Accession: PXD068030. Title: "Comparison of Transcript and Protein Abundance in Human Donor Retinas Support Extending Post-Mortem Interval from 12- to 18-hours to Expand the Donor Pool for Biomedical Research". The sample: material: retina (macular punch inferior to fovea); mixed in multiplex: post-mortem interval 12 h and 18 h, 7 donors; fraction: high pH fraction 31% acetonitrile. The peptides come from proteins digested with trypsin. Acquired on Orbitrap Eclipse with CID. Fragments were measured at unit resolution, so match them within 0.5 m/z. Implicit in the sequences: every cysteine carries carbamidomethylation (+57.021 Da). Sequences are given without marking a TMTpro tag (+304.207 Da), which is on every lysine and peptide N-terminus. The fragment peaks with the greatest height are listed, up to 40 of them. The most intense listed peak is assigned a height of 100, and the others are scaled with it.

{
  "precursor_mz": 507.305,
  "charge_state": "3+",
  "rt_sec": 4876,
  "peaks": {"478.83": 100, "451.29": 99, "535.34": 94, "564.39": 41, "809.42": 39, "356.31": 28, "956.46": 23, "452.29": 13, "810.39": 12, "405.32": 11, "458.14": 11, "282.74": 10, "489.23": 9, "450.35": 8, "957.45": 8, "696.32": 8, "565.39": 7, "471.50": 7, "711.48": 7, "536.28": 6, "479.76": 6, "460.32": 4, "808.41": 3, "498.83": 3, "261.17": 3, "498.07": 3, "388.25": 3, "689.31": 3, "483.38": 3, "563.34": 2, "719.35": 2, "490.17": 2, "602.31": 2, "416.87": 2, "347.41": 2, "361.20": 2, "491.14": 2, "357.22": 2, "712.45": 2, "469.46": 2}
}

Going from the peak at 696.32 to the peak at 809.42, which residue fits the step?
The step is 113.10; leucine or isoleucine (L/I) has residue mass 113.08 and matches it.

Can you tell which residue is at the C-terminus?
K, that is, lysine.

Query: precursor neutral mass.
Result 1518.893 Da; calc: (m/z − 1.00728) × 3.

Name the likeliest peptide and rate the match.
FDEIFLK
Estimated confidence: 99%

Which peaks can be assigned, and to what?
478.83 → b5^2
451.29 → y1
564.39 → y2
809.42 → b4
356.31 → y3^2
956.46 → b5
810.39 → b4 isotope
405.32 → b4^2
282.74 → y2^2
957.45 → b5 isotope
696.32 → b3
565.39 → y2 isotope
711.48 → y3
712.45 → y3 isotope